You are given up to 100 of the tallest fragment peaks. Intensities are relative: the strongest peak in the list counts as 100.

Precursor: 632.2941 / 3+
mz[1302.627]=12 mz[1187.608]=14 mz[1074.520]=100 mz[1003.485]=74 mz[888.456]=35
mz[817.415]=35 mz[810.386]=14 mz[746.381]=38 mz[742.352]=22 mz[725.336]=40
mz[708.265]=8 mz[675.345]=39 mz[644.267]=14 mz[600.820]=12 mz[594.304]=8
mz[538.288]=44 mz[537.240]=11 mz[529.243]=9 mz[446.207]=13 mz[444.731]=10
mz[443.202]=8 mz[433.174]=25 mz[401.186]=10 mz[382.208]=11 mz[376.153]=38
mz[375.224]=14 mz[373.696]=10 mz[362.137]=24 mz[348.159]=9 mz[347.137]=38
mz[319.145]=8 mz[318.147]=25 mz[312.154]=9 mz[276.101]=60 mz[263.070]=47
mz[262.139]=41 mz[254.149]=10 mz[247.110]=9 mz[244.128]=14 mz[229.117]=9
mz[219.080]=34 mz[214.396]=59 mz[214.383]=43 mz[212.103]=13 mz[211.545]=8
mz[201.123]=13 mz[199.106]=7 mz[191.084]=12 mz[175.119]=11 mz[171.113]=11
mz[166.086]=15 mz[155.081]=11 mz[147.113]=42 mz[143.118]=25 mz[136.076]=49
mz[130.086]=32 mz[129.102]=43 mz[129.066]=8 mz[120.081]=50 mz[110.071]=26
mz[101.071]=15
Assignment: GAM(ox)AVM(ox)DIADAAAHYLDK (0.99)
Modified residues: oxidation on M3 and oxidation on M6
Elemental formula: C80H127N21O28S2
Theoretical neutral mass: 1893.8601 Da
Bonds covered: 16 of 17
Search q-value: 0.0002
Protein match: Flagellin (NAMH_1611, B9L6L0)
Precursor neutral mass: 1893.860 Da
Residues whose order the peaks leave open: G1-A2
Marked peaks:
| m/z | ion |
|---|---|
| 147.113 | y1 |
| 262.139 | y2 |
| 375.224 | y3 |
| 538.288 | y4 |
| 675.345 | y5 |
| 746.381 | y6 |
| 373.696 | y6^2 |
| 817.415 | y7 |
| 888.456 | y8 |
| 444.731 | y8^2 |
| 1003.485 | y9 |
| 1074.520 | y10 |
| 1187.608 | y11 |
| 594.304 | y11^2 |
| 1302.627 | y12 |
| 725.336 | y13^2 |
| 810.386 | y15^2 |
| 129.066 | b2 |
| 276.101 | b3 |
| 347.137 | b4 |
| 446.207 | b5 |
| 708.265 | b7 |
| 129.102 | y1-H2O |
| 130.086 | y1-NH3 |
| 244.128 | y2-H2O |
| 529.243 | y10-NH3^2 |
| 212.103 | b3-CH4SO |
| 382.208 | b5-CH4SO |
| 644.267 | b7-CH4SO |
| 101.071 | a2 |
| 319.145 | a4 |
| 143.118 | int AV-CO |
| 171.113 | int AV |
| 191.084 | int AM(ox)-CO |
| 201.123 | int DI-CO |
| 219.080 | int AM(ox) |
| 229.117 | int DI |
| 247.110 | int VM(ox) |
| 263.070 | int M(ox)D |
| 318.147 | int M(ox)AV |
| 362.137 | int VM(ox)D |
| 376.153 | int M(ox)DI |
| 433.174 | int AVM(ox)D |
| 443.202 | int AAHY |
| 110.071 | imm. H |
| 136.076 | imm. Y |

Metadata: The specimen is from Nautilia sp. PV-1. Experimental condition: strain: PV-1; material: cells; genome: NZ_CP026530. The peptides result from digestion with trypsin. Instrument used: Q Exactive HF.